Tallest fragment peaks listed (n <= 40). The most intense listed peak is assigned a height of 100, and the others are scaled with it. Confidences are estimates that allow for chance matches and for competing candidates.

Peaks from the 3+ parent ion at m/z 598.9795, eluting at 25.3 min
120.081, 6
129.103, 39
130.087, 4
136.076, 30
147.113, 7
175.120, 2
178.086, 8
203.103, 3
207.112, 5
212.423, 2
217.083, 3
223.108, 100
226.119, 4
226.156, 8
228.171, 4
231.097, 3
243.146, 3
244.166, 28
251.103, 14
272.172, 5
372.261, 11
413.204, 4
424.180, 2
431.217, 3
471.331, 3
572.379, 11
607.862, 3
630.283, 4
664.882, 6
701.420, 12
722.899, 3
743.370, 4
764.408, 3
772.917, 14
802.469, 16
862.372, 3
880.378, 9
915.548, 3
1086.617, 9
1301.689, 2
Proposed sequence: SYTDNKGNITETVKPK
Assignment confidence: very high, 99%
Alternatives: -
Mods: none | Molecular formula: C77H127N21O28 | Theoretical neutral mass: 1793.9159 Da | Explained intensity: 88% | Cleavages seen: 12 of 15 | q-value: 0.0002 | Protein: Stage V sporulation protein D (Sporulation-specific penicillin-binding protein) (spoVD, Q182Z0) | Position in protein: 457-472 | Species: Clostridioides difficile | Measured neutral mass: 1793.917 Da | Stretches of unproven order: S1-Y2, T3-D4, G7-N8
Peaks accounted for:
120.081, 6 [none]
129.103, 39 [y(1)-H2O]
130.087, 4 [y(1)-NH3]
136.076, 30 [imm(Y)]
147.113, 7 [y(1)]
175.120, 2 [none]
178.086, 8 [none]
203.103, 3 [internal TE-CO]
207.112, 5 [none]
212.423, 2 [none]
217.083, 3 [internal TD]
223.108, 100 [a(2)]
226.119, 4 [none]
226.156, 8 [y(2)-H2O]
228.171, 4 [internal VK]
231.097, 3 [internal TE]
243.146, 3 [internal NK]
244.166, 28 [y(2)]
251.103, 14 [b(2)]
272.172, 5 [none]
372.261, 11 [y(3)]
413.204, 4 [none]
424.180, 2 [none]
431.217, 3 [internal TETV]
471.331, 3 [y(4)]
572.379, 11 [y(5)]
607.862, 3 [y(11)++]
630.283, 4 [none]
664.882, 6 [y(12)++]
701.420, 12 [y(6)]
722.899, 3 [none]
743.370, 4 [none]
764.408, 3 [y(14)-NH3++]
772.917, 14 [y(14)++]
802.469, 16 [y(7)]
862.372, 3 [b(8)-H2O]
880.378, 9 [b(8)]
915.548, 3 [y(8)]
1086.617, 9 [y(10)]
1301.689, 2 [none]

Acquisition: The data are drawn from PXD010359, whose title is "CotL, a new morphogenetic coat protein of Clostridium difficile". Taxonomy: Clostridioides difficile 630. Recorded for this sample: strain: 630; material: spores; extract: total spore proteins, urea 8 M. Digestion of the proteins employed trypsin. Fragmentation by HCD; spectra measured on Q Exactive HF.